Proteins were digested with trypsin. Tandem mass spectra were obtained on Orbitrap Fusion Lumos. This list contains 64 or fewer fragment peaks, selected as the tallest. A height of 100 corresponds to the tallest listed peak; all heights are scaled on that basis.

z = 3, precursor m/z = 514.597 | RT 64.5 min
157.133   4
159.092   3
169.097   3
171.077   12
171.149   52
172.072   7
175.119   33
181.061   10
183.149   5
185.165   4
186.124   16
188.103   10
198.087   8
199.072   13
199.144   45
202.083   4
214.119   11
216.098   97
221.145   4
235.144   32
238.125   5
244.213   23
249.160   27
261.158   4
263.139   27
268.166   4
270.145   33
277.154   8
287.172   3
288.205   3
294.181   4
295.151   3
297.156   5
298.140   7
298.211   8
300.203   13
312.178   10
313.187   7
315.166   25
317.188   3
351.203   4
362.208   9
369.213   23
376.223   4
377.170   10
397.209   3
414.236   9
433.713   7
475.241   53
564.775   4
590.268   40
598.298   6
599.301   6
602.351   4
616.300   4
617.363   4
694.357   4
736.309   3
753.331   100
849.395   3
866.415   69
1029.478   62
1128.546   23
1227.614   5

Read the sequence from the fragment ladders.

The 3+ precursor at m/z 514.597 corresponds to a neutral mass of 1540.769 Da.

y ladder, read from the C-terminal end, beginning with water plus a proton (19.018):
y1 175.119: +156.101 = R
y2 312.178: +137.059 = H
y3 475.241: +163.063 = Y
y4 590.268: +115.027 = D
y5 753.331: +163.063 = Y
y6 866.415: +113.084 = L/I
y7 1029.478: +163.063 = Y
y8 1128.546: +99.068 = V
y9 1227.614: +99.068 = V
Between the last y ion and the whole peptide (MH+): 314.16 = a gap that could be K + W

Series: b; read from: N-terminus; start: a proton (1.007):
b2 216.098: +215.091 = a gap that could be N + T, or Q + S
b3 315.166: +99.068 = V
b4 414.236: +99.070 = V

The steps fix (215.091 Da)VVVYLYDYHR, where a mass stands for residues that they leave open. Read L as L or I.

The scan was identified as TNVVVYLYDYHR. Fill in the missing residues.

TN accounts for the 215.091 gap (calc. 215.091).
Its calculated mass is 1540.767 Da, and the precursor gives 1540.769.

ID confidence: 0.99
Annotation: 171.149: int VV-CO; 175.119: y1; 186.124: int NV-CO; 188.103: a2; 198.087: b2-H2O; 199.072: b2-NH3; 199.144: int VV; 214.119: int NV; 216.098: b2; 235.144: int VY-CO; 238.125: y3++; 249.160: int YL-CO; 263.139: int VY; 277.154: int YL; 287.172: a3; 295.151: y2-NH3; 297.156: b3-H2O; 298.140: b3-NH3; 298.211: int VVV; 312.178: y2; 313.187: int NVV; 315.166: b3; 362.208: int VVY; 376.223: int VYL; 377.170: y5++; 397.209: b4-NH3; 414.236: b4; 433.713: y6++; 475.241: y3; 564.775: y8++; 590.268: y4; 736.309: y5-NH3; 753.331: y5; 849.395: y6-NH3; 866.415: y6; 1029.478: y7; 1128.546: y8; 1227.614: y9